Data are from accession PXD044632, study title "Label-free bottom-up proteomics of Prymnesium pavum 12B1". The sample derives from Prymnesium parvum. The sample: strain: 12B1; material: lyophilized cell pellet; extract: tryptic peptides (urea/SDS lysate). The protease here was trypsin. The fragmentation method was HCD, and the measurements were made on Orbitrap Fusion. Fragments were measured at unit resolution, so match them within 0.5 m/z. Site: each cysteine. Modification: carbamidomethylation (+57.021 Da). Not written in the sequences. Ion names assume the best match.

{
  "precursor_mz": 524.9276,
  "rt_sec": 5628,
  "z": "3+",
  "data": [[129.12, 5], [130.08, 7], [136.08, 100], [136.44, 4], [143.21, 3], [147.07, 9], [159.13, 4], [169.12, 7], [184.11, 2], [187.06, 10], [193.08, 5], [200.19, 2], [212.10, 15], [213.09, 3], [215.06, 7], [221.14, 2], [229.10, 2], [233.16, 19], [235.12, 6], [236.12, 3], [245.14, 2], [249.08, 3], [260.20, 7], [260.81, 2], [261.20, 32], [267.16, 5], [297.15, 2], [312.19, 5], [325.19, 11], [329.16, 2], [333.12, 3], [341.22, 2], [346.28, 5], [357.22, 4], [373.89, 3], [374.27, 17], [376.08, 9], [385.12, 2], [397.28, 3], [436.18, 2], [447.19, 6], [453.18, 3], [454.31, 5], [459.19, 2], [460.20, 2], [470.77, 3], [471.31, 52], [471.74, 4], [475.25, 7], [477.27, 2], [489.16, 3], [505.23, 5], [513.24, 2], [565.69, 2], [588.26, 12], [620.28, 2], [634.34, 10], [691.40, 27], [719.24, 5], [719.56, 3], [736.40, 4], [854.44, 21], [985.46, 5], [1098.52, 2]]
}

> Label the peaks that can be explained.
- 129.12: y1-H2O
- 130.08: y1-NH3
- 136.08: imm Y
- 147.07: y1
- 187.06: a2
- 215.06: b2
- 260.20: y2
- 312.19: b3
- 346.28: y6++
- 357.22: y3-NH3
- 374.27: y3
- 447.19: a4
- 454.31: y4-NH3
- 471.31: y4
- 475.25: b4
- 588.26: b5
- 634.34: y5
- 691.40: y6
- 854.44: y7
- 985.46: y8
- 1098.52: y9

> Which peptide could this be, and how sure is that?
1) VDPYIMYGYPNLK (prob. 99%)

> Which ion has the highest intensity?
Identity of m/z 136.08: imm Y - the immonium ion of tyrosine.